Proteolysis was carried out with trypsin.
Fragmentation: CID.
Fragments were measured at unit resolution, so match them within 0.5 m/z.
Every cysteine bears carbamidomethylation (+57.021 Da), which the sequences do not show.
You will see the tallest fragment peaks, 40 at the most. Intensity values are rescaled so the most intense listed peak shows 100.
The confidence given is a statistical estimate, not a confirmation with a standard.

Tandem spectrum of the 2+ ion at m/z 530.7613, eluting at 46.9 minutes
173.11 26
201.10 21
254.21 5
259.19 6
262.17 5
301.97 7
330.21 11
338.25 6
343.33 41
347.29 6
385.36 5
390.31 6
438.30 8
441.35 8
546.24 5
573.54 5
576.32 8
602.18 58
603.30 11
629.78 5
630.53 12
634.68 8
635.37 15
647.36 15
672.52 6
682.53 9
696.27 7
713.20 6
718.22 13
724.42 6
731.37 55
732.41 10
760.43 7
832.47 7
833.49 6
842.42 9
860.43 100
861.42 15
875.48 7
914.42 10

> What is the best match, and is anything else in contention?
* SLEESGDPVK - 0.99

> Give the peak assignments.
a2	173.11
b2	201.10
b3	330.21
y3	343.33
b4-H2O or y4-NH3	441.35
b5	546.24
y6	602.18
b6	603.30
b7	718.22
y7	731.37
y7 iso1	732.41
y8-H2O	842.42
y8	860.43
y8 iso1	861.42
b9	914.42

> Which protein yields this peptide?
RNA helicase (B9G79_11915, A0A1Z3N9X0, Bdellovibrio bacteriovorus), residues 66 to 75.

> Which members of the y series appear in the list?
y3, y6, y7 and y8.